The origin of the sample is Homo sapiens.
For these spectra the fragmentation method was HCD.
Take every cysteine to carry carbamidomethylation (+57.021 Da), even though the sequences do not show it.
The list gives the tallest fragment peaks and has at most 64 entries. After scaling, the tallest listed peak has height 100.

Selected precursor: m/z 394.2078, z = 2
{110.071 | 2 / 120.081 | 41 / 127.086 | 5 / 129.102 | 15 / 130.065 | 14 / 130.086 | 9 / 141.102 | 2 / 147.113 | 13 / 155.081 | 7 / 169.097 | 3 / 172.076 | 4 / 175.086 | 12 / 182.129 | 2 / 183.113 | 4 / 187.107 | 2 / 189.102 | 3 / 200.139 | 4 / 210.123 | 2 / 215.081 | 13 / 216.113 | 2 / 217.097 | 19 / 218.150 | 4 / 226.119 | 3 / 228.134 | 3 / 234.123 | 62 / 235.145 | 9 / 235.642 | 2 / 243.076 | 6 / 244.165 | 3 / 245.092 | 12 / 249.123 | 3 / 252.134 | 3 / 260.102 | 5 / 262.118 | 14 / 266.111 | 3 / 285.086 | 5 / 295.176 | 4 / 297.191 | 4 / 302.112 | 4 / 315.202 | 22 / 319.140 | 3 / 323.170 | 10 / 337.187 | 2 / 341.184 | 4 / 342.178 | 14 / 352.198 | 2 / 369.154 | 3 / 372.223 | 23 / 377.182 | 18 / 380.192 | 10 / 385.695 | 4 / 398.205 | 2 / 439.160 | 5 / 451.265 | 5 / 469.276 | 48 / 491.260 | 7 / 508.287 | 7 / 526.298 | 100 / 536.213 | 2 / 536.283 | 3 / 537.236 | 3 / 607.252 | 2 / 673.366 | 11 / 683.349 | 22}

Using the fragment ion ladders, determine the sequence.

Precursor m/z 394.2078 at 2+ works out to 786.401 Da neutral mass.

Reading from the C-terminal end, the y series starts at water plus a proton (19.018):
y1 147.113: +128.095 = K
y2 218.150: +71.037 = A
y3 315.202: +97.052 = P
y4 372.223: +57.021 = G
y5 469.276: +97.053 = P
y6 526.298: +57.022 = G
y7 673.366: +147.068 = F
Remainder from the last y ion to MH+: 114.04 = N

From a start of one proton (1.007), the b ions read from the N-terminal end:
b2 262.118: +261.111 = a gap (could be F + N, in either order)
b3 319.140: +57.022 = G

The peptide assignment is NFGPGPAK, for which the calculated mass is 786.402 Da.

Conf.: firm
Peak identities: [(120.08, "F immonium"), (127.09, "int(GP-CO)"), (129.10, "y1-H2O"), (130.09, "y1-NH3"), (141.10, "int(PA-CO)"), (147.11, "y1"), (155.08, "int(GP)"), (169.10, "int(PA)"), (200.14, "y2-H2O"), (218.15, "y2"), (226.12, "int(GPA)"), (234.12, "a2"), (235.15, "y5^2"), (245.09, "b2-NH3"), (252.13, "int(PGP)"), (262.12, "b2"), (297.19, "y3-H2O"), (302.11, "b3-NH3"), (315.20, "y3"), (319.14, "b3"), (323.17, "int(PGPA)"), (337.19, "y7^2"), (372.22, "y4"), (385.70, "precursor-NH3^2"), (469.28, "y5"), (526.30, "y6"), (673.37, "y7")]